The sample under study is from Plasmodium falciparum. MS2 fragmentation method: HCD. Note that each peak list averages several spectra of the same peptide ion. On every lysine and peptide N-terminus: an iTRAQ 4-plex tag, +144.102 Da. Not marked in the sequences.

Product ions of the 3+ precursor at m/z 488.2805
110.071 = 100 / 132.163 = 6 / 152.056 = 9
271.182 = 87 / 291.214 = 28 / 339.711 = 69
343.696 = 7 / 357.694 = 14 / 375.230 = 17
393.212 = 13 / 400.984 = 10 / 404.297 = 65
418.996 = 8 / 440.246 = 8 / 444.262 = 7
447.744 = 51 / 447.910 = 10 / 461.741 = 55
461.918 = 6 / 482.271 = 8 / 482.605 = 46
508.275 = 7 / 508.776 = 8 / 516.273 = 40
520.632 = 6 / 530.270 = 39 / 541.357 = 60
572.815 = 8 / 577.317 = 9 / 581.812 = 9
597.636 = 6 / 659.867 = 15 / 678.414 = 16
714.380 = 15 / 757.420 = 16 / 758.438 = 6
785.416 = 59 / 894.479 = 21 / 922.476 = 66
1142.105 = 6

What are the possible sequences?
RFEHAHHIK (99%)

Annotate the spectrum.
- imm H, 110.07
- y3^2+, 271.18
- y4^2+, 339.71
- b6, 922.48
- y2, 404.30
- y3, 541.36
- b5, 785.42
- b6^2+, 461.74
- precursor-17^3+, 482.61
- b7^2+, 530.27
- y1, 291.21
- a6, 894.48
- y5^2+, 375.23
- a5, 757.42
- y4, 678.41
- b4, 714.38
- b4^2+, 357.69
- b5^2+, 393.21
- b3, 577.32
- y8^2+, 581.81
- y8-18^2+, 572.82

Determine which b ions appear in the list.
b3, b4, b5, b6 and b7.